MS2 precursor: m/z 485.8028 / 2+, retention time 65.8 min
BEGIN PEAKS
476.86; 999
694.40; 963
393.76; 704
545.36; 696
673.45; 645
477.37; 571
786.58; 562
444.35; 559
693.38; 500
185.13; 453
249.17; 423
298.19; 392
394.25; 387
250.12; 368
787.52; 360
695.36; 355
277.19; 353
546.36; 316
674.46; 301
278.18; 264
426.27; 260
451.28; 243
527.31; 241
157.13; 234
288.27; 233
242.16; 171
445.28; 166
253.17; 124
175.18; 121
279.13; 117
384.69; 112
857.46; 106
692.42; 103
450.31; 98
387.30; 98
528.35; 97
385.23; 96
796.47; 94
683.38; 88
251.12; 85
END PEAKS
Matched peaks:
- 175.18: y1
- 288.27: y2
- 387.30: y3
- 444.35: y4
- 545.36: y5
- 673.45: y6
- 786.58: y7
- 393.76: y7++
- 450.31: y8++
- 185.13: b2
- 298.19: b3
- 426.27: b4
- 527.31: b5
- 683.38: b7
- 796.47: b8
- 157.13: a2 or y1-H2O
- 476.86: parent-H2O++
- 445.28: y4 isotope
- 546.36: y5 isotope
- 674.46: y6 isotope
- 787.52: y7 isotope
Candidates, best first:
1. ALLQTGVLR: 99%
PTMs: none
Chemical formula: C43H79N13O12
Calculated monoisotopic mass: 969.5971 Da
Precursor mass error: -6.2 ppm
Explained intensity: 58%
Cleavages seen: 8 of 8
Protein match: Acyl-CoA oxidase/dehydrogenase middle domain-containing protein (AB1Y20_018283, A0AB34JNF1)
Protein positions: 65-73
Neutral mass: 969.591 Da

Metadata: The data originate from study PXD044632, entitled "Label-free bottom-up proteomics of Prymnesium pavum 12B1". The sample was sourced from Prymnesium parvum. Sample details: strain: 12B1; material: lyophilized cell pellet; extract: tryptic peptides (urea/SDS lysate). The enzyme used for digestion was trypsin. Acquired on Orbitrap Fusion with CID. Fragments were measured at unit resolution, so match them within 0.5 m/z.